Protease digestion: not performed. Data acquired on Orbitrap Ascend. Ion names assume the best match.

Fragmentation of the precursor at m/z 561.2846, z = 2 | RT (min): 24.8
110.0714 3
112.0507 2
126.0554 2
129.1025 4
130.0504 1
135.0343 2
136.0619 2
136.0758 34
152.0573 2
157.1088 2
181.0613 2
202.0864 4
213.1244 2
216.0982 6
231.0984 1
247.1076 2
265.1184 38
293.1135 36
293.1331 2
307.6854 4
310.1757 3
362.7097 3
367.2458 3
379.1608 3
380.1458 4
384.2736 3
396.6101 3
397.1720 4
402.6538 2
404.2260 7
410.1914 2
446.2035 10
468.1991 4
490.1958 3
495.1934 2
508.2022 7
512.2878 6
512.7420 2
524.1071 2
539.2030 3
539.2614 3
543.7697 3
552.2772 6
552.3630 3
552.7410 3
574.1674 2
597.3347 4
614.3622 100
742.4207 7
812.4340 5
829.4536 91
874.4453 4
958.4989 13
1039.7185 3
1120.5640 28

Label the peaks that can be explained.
{"y5": 614.3622, "y7": 829.4536, "a2": 265.1184, "b2": 293.1135, "imm(Y)": 136.0758, "y8": 958.4989, "y6": 742.4207, "y3": 404.2260, "b4": 508.2022, "int. SQ": 216.0982, "precursor-H2O^2": 552.2772, "y7-NH3": 812.4340, "y5-NH3": 597.3347, "y5^2": 307.6854, "b3": 380.1458, "b7": 874.4453, "y6-H2O^2": 362.7097, "b4-H2O": 490.1958, "int. PIR": 367.2458, "y2-NH3": 231.0984}

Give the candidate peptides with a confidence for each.
  YESQPIRQT, probability 0.99

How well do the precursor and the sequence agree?
Calculated m/z 561.2829 implies an error of +3.0 ppm.

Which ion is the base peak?
m/z 614.3622 corresponds to y5, i.e. the last 5 residues (PIRQT), charge 1+.